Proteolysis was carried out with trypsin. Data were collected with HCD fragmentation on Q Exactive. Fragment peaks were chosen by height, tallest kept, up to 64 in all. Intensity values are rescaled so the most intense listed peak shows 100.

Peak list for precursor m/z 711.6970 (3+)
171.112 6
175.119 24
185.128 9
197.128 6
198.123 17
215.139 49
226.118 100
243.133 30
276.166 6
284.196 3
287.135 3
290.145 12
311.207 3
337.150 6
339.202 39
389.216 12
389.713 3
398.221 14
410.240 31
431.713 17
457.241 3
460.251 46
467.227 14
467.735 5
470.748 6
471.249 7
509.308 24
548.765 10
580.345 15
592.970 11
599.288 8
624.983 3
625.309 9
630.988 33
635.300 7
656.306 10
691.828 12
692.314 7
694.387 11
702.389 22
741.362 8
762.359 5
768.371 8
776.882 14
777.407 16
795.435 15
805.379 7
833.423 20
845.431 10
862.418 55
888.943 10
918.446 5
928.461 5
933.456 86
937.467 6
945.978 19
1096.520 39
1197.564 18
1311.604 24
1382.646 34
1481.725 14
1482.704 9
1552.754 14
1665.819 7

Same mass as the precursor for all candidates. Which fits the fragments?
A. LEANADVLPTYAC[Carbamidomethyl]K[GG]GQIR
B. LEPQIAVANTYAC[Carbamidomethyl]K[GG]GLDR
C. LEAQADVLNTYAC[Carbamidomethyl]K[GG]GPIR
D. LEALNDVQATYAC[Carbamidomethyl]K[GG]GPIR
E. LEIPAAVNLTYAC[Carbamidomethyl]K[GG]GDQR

Option B: LEPQIAVANTYAC[Carbamidomethyl]K[GG]GLDR.

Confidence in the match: 99%
Peak identities: 171.112: internal-AV; 175.119: y1+; 185.128: internal-IA; 198.123: internal-PQ-CO; 215.139: a2+; 226.118: internal-PQ; 243.133: b2+; 284.196: internal-IAV; 287.135: internal-ANT; 290.145: y2+; 339.202: internal-PQI; 410.240: internal-PQIA; 431.713: y6++; 460.251: y4+; 467.227: y7++; 509.308: internal-PQIAV; 548.765: y8++; 580.345: internal-PQIAVA; 599.288: y9++; 630.988: y16+++; 656.306: y10++; 691.828: y11++; 702.389: y5+; 741.362: y12++; 768.371: y13-NH3++; 776.882: y13++; 833.423: y14++; 862.418: y6+; 888.943: y15-NH3++; 933.456: y7+; 937.467: y16-NH3++; 945.978: y16++; 1096.520: y8+; 1197.564: y9+; 1311.604: y10+; 1382.646: y11+; 1481.725: y12+; 1552.754: y13+